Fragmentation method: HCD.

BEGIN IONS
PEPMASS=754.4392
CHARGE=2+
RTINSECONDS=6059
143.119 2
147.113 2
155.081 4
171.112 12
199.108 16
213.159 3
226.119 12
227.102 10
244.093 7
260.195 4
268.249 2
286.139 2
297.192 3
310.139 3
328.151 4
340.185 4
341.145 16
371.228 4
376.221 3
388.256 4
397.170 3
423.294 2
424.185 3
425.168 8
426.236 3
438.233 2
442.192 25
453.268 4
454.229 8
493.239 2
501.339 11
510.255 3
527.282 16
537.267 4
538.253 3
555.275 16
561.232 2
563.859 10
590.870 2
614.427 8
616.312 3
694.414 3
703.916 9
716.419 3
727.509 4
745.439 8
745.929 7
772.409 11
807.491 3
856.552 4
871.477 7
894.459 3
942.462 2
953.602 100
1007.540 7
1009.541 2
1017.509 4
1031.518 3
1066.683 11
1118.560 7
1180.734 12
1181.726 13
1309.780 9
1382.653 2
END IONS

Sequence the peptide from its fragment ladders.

Given a precursor m/z of 754.4392 and a charge of 2+, the neutral mass equals 1506.864 Da.

y series, C-terminal residue first, counted from water plus a proton (19.018):
y1 147.113: +128.095 = K
y2 260.195: +113.082 = L/I
y3 388.256: +128.061 = Q
y4 501.339: +113.083 = L/I
y5 614.427: +113.088 = L/I
y6 727.509: +113.082 = L/I
y7 856.552: +129.043 = possibly E
y8 953.602: +97.050 = P
y9 1066.683: +113.081 = L/I
y10 1180.734: +114.051 = N
y11 1309.780: +129.046 = E
The whole peptide (MH+) lies 198.09 above the last y ion, matching a gap that could be P + T

In the b series, reading runs from the N-terminus and begins at a proton (1.007):
b2 199.108: +198.101 = a gap that could be P + T
b3 328.151: +129.043 = E
b4 442.192: +114.041 = N
b5 555.275: +113.083 = L/I
b ion 894.459: +339.184 = an unread stretch
b ion 1007.540: +113.081 = L/I

Combined: [198.101]ENLP[129.043]LLLQLK. These steps give only the mass of each gap. Mass does not tell L from I, so L stands for either.

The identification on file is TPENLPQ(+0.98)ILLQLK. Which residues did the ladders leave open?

198.101: TP, 198.100 by calculation
129.043: Q(+0.98), 129.043 by calculation
Total: 1506.866 Da calculated, 1506.864 Da from the precursor.

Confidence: 0.99
Assignments: y1 147.113; y2 260.195; y3 388.256; y4 501.339; y5 614.427; y6 727.509; y7 856.552; y8 953.602; y9 1066.683; y10 1180.734; y10++ 590.870; y11 1309.780; y12++ 703.916; b2 199.108; b3 328.151; b4 442.192; b5 555.275; b8 894.459; b9 1007.540; y3-NH3 371.228; b3-H2O 310.139; b4-H2O 424.185; b4-NH3 425.168; b5-H2O 537.267; b5-NH3 538.253; a2 171.112; a5 527.282; prec-H2O++ 745.439; prec-NH3++ 745.929; int(PE) 227.102; int(EN) 244.093; int(LPQ(+0.98)) 340.185; int(PEN) 341.145; int(LPQ(+0.98)I) 453.268; int(PENL) 454.229; int(PQ(+0.98)ILLQ) 694.414